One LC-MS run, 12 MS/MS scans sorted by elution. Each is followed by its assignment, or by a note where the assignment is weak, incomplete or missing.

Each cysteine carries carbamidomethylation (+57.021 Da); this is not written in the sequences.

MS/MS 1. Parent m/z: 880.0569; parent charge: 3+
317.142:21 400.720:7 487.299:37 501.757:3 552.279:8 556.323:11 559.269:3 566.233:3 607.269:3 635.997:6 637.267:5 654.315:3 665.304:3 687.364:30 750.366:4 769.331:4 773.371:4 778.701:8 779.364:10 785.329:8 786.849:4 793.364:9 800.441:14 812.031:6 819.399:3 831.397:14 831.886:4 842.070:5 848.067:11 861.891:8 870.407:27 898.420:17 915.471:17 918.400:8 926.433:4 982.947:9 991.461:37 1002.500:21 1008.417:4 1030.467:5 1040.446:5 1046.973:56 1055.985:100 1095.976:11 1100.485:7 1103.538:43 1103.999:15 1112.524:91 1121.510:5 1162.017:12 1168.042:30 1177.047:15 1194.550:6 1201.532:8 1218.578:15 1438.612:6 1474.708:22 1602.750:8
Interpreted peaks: {"y4": 487.299, "y6 +MS(+79.97)": 785.329, "y7 +L": 898.420, "y9 +SD": 1100.485, "y10 +T": 1201.532, "y14++": 786.849, "y18++": 1040.446, "b3 +STQ": 317.142, "b5 +IE": 559.269, "b11": 1194.550, "y5-H3PO4": 556.323, "y5-NH3": 637.267, "y6-H3PO4": 687.364, "y7-H3PO4": 800.441, "y7-H3PO4++": 400.720, "y8-H3PO4": 915.471, "y9-H3PO4": 1002.500, "y9-H3PO4++": 501.757, "y10-H3PO4": 1103.538, "y10-H3PO4++": 552.279, "y11-H3PO4": 1218.578, "y14-H3PO4": 1474.708, "y15-H3PO4": 1602.750, "y16-H3PO4++": 870.407, "y18-H3PO4++": 991.461, "y19-H3PO4++": 1055.985, "y19-H2O++": 1095.976, "y20-H3PO4++": 1112.524, "b17-H2O++": 918.400}
Proposed sequence: STQIENQHQGAQDTSDLMS(+79.97)PSKR
Estimated probability: 0.99

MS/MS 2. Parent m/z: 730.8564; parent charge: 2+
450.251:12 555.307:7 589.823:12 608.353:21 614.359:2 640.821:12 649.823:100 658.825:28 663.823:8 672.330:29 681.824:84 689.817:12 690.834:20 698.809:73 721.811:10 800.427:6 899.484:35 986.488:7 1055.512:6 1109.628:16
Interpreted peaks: {"y6": 608.353, "y9 +PGH": 899.484, "y9++": 450.251, "y11 +PL": 1109.628, "y11++": 555.307, "y12-H3PO4++": 589.823}
Proposed sequence: SPS(+79.97)PLPGHPPAPAR
Estimated probability: 0.70
Not ruled out: S(+79.97)PSPLPGHPPAPAR (prob. 0.15)

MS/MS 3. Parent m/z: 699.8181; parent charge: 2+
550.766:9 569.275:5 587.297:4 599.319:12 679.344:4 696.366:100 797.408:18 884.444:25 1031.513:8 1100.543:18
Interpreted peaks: {"y5": 599.319, "y6 +P": 696.366, "y7 +T": 797.408, "y8 +S": 884.444, "y9 +F": 1031.513, "y6-NH3": 679.344, "y10-H3PO4": 1100.543, "y10-H3PO4++": 550.766}
Proposed sequence: VTS(+79.97)FSTPPTPER
Estimated probability: 0.90
Not ruled out: VT(+79.97)SFSTPPTPER (prob. 0.05)

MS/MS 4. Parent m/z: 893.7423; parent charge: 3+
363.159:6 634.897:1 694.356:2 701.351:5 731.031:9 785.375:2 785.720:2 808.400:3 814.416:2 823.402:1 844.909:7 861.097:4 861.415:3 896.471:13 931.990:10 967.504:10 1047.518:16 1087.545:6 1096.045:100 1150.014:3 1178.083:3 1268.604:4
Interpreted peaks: {"y6": 701.351, "y7 +L": 814.416, "y10 +TTA": 1087.545, "y17++": 896.471, "y18++ +A": 931.990, "y19++ +A": 967.504, "y20++ +C": 1047.518, "y21++ +P": 1096.045, "b13-H3PO4": 1268.604, "precursor-H3PO4+++": 861.097}
Proposed sequence: S(+79.97)ASYPCAAPRPGAPETTALHGGFQR
Estimated probability: 0.45
Not ruled out: SAS(+79.97)YPCAAPRPGAPETTALHGGFQR (prob. 0.40); something else (prob. 0.15)

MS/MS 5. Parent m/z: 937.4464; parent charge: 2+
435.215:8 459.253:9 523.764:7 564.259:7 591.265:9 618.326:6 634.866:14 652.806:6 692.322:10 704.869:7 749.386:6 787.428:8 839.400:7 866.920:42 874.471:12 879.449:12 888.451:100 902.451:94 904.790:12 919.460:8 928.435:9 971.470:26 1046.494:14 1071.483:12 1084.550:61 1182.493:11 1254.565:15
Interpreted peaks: {"y5": 591.265, "y6 +T": 692.322, "y8 +PL": 902.451, "b4": 435.215, "b5 +E": 564.259, "y9-H3PO4": 971.470, "y10-H3PO4": 1084.550, "b7-H2O": 787.428, "b8-H3PO4": 874.471, "precursor-H3PO4++": 888.451, "precursor-H2O++": 928.435}
Proposed sequence: VTYAEKLS(+79.97)PLTGQACR
Estimated probability: 0.90

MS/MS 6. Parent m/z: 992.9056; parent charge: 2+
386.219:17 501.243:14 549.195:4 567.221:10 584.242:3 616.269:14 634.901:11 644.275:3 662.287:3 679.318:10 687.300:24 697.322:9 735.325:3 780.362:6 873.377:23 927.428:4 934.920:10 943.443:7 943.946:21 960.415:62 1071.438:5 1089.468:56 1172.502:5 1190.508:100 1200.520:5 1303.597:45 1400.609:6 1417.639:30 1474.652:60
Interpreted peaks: {"y3 +NPR": 386.219, "y4 +D": 501.243, "y5 +D": 616.269, "y6 +A": 687.300, "y7 +W": 873.377, "y8 +S": 960.415, "y9 +E": 1089.468, "y10 +T": 1190.508, "y11 +L": 1303.597, "y12 +N": 1417.639, "y13 +G": 1474.652, "y9-H2O": 1071.438, "y10-H2O": 1172.502, "y12-NH3": 1400.609, "b7-H3PO4": 584.242, "b8-H3PO4": 697.322, "b10-H3PO4": 927.428, "b12-H3PO4": 1200.520}
Proposed sequence: GS(+79.97)ASQGNLTESWADDNPR
Estimated probability: 0.60
Not ruled out: GSAS(+79.97)QGNLTESWADDNPR (prob. 0.40)

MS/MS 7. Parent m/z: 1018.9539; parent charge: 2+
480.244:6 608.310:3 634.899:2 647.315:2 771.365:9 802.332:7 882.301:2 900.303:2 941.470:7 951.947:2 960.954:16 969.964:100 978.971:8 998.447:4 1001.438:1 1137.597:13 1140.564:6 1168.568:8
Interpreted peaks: {"y4": 480.244, "y5 +Q": 608.310, "y6 +Y": 771.365, "y8 +GI": 941.470, "y10 +PV": 1137.597, "b8": 900.303, "b8-H3PO4": 802.332, "b8-H2O": 882.301, "b10-H3PO4": 998.447, "b12-H3PO4": 1168.568, "precursor-H3PO4++": 969.964}
Proposed sequence: RSDS(+79.97)ASSEPVGIYQGFEK
Estimated probability: 0.25
Not ruled out: RSDSAS(+79.97)SEPVGIYQGFEK (prob. 0.25); RS(+79.97)DSASSEPVGIYQGFEK (prob. 0.25); RSDSASS(+79.97)EPVGIYQGFEK (prob. 0.10)

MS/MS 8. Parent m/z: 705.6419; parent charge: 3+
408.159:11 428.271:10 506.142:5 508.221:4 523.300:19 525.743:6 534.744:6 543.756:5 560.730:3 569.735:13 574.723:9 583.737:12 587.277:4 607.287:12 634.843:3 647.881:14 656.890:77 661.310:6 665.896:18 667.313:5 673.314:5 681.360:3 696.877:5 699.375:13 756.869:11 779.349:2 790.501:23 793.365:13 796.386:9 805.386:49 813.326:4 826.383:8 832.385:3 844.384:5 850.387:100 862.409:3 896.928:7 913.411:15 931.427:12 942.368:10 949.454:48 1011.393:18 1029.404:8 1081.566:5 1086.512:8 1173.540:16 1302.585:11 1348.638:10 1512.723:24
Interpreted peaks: {"y4": 508.221, "y5 +V": 607.287, "y6 +W": 793.365, "y7 +G": 850.387, "y8 +V": 949.454, "y9 +H": 1086.512, "y9++": 543.756, "y10 +S": 1173.540, "y10++": 587.277, "y11 +E": 1302.585, "y13 +PL": 1512.723, "y13++": 756.869, "y14++ +P": 805.386, "y15++ +N": 862.409, "b4": 506.142, "b7 +PPL": 813.326, "b8 +E": 942.368, "b9 +S": 1029.404, "b10++ +H": 583.737, "y7-H2O": 832.385, "y14-H2O++": 796.386, "y16-H3PO4++": 896.928, "b4-H3PO4": 408.159, "b8-H3PO4": 844.384, "b9-H3PO4": 931.427, "b9-H2O": 1011.393, "b10-H3PO4++": 534.744, "b10-H2O++": 574.723}
Proposed sequence: HSS(+79.97)NPPLESHVGWVMDSR
Estimated probability: 0.55
Not ruled out: HS(+79.97)SNPPLESHVGWVMDSR (prob. 0.40)

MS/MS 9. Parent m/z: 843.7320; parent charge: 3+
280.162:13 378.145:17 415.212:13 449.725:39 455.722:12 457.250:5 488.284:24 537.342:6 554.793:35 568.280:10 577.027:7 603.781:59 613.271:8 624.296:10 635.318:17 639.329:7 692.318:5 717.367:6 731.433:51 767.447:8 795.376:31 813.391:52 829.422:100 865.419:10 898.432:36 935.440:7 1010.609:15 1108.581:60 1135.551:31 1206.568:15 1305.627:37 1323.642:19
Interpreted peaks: {"y5": 635.318, "y7 +PP": 829.422, "y7++": 415.212, "y10 +PLS(+79.97)": 1206.568, "y10++": 603.781, "b6": 639.329, "b8 +SS": 813.391, "b9++ +P": 455.722, "b11 +PQ": 1135.551, "b11++": 568.280, "b13 +ST": 1323.642, "y5-H3PO4": 537.342, "y7-H3PO4": 731.433, "y8-H3PO4": 898.432, "y8-H3PO4++": 449.725, "y10-H3PO4": 1108.581, "y10-H3PO4++": 554.793, "b3-H2O": 280.162, "b8-H2O": 795.376, "b13-H2O": 1305.627, "internal-PLS(+79.97)": 378.145, "internal-PFHGSS": 613.271}
Proposed sequence: LSPFHGSSPPQSTPLS(+79.97)PPPLT(+79.97)PK
Estimated probability: 0.90

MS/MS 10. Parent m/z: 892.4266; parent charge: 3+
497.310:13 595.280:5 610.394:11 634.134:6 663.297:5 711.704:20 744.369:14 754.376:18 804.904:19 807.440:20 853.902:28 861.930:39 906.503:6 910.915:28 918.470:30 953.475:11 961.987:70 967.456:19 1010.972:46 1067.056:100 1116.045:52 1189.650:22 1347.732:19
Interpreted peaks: {"y5": 595.280, "y7 +VL": 807.440, "y8 +V": 906.503, "y15++": 853.902, "y16++ +N": 910.915, "y17++ +L": 967.456, "y18++ +S": 1010.972, "y20++ +PL": 1116.045, "y5-H3PO4": 497.310, "y6-H3PO4": 610.394, "y13-H3PO4": 1347.732, "y14-H3PO4++": 754.376, "y15-H3PO4++": 804.904, "y16-H3PO4++": 861.930, "y17-H3PO4++": 918.470, "y18-H3PO4++": 961.987, "y20-H3PO4++": 1067.056}
Proposed sequence: DITDPLSLNTCTDEGHVVLAS(+79.97)PLK
Estimated probability: 0.90

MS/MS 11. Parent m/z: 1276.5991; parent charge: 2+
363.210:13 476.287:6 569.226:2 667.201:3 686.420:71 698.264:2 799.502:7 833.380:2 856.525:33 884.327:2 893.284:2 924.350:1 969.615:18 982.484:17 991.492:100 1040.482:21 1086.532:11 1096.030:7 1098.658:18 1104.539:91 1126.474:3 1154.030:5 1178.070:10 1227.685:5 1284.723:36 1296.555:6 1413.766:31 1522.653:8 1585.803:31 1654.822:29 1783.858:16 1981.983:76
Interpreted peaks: {"y4": 476.287, "y6 +PL": 686.420, "y7 +L": 799.502, "y8 +G": 856.525, "y9 +L": 969.615, "y10 +E": 1098.658, "y11 +E": 1227.685, "y12 +G": 1284.723, "y13 +E": 1413.766, "y15 +GD": 1585.803, "y19++": 1040.482, "y16-H3PO4": 1654.822, "y17-H3PO4": 1783.858, "y19-H3PO4": 1981.983, "y19-H3PO4++": 991.492, "y21-H3PO4++": 1104.539, "y22-H3PO4++": 1178.070, "internal-PTES(+79.97)GD": 667.201}
Proposed sequence: VFPEPTES(+79.97)GDEGEELGLPLLSTR
Estimated probability: 0.90
Not ruled out: VFPEPT(+79.97)ESGDEGEELGLPLLSTR (prob. 0.10)

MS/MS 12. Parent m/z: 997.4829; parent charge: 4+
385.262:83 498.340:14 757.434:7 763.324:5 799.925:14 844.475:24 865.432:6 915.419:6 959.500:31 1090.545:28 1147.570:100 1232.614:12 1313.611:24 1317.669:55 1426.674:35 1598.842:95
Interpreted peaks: {"y3 +PLR": 385.262, "y4 +I": 498.340, "y6 +CV": 757.434, "y7 +S": 844.475, "y8 +D": 959.500, "y9 +M": 1090.545, "y10 +G": 1147.570, "y12 +GI": 1317.669, "y15 +PAL": 1598.842, "y15++": 799.925, "y24++": 1232.614, "b14": 1313.611, "b15 +L": 1426.674}
Proposed sequence: GLVGGQEEASQEAGLPAGAGPS(+79.97)PTFPALGIGMDSCVIPLR
Estimated probability: 0.85
Not ruled out: GLVGGQEEASQEAGLPAGAGPSPT(+79.97)FPALGIGMDSCVIPLR (prob. 0.05)

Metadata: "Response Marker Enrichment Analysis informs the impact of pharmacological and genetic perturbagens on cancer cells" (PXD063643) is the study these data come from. Species: Homo sapiens. This study builds and validates an enrichment method, Response Marker Enrichment Analysis, for inferring the effects of drugs on cancer cells from proteomics data. In this phosphoproteomics set, three acute myeloid leukaemia cell lines (P31/FUJ, MV4-11, HL-60) were treated with cytarabine for 2, 6 or 24 hours or left as controls, in triplicate, to build compound activity marker signatures. Recorded for this sample: strain: MV4-11; material: acute myeloid leukaemia cell line cells; health: acute myeloid leukaemia; extract: phosphopeptide enrichment (TiO2). Digested with trypsin. Instrument of acquisition: Q Exactive.